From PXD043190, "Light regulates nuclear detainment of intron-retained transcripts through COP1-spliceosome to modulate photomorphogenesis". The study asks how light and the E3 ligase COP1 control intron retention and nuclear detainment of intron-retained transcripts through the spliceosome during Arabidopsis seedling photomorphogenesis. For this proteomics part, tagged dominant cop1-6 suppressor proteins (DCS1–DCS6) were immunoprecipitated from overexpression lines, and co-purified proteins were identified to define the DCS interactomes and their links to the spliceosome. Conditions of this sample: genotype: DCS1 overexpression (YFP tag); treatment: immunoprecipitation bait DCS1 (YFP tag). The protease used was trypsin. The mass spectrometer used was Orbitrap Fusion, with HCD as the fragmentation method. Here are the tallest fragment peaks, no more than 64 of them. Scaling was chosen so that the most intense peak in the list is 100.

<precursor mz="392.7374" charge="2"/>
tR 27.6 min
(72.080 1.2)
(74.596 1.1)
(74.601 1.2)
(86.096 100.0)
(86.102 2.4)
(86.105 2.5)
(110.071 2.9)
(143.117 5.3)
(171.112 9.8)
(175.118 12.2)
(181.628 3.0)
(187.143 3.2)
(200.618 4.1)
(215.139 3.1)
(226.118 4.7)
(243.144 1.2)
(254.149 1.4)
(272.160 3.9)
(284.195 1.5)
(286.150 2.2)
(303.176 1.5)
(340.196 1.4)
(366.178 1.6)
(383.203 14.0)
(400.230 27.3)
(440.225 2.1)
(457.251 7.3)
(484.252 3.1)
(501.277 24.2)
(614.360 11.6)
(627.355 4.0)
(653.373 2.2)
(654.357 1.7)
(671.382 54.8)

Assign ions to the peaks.
175.118 y1 | 303.176 y2 | 400.230 y3 | 501.277 y4 | 614.360 y5 | 671.382 y6 | 171.112 b2 | 284.195 b3 | 286.150 y2-NH3 | 383.203 y3-NH3 | 484.252 y4-NH3 | 653.373 y6-H2O | 654.357 y6-NH3 | 143.117 a2 | 187.143 internal IT-CO | 215.139 internal IT | 226.118 internal PQ | 254.149 internal GIT-H2O | 272.160 internal GIT | 86.096 imm L/I

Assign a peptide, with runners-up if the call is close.
IGITPQR
Assignment confidence: 99%

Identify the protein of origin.
D-glycerate 3-kinase, chloroplastic (GLYK, Q944I4), residues 138 to 144; number of other genes with the same peptide: 7.

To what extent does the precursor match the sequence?
Theoretical m/z 392.7374; mass error -0.1 ppm.

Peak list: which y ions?
y1, y2, y3, y4, y5 and y6.

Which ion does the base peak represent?
For m/z 86.096, the assignment is imm L/I: the immonium ion of leucine or isoleucine.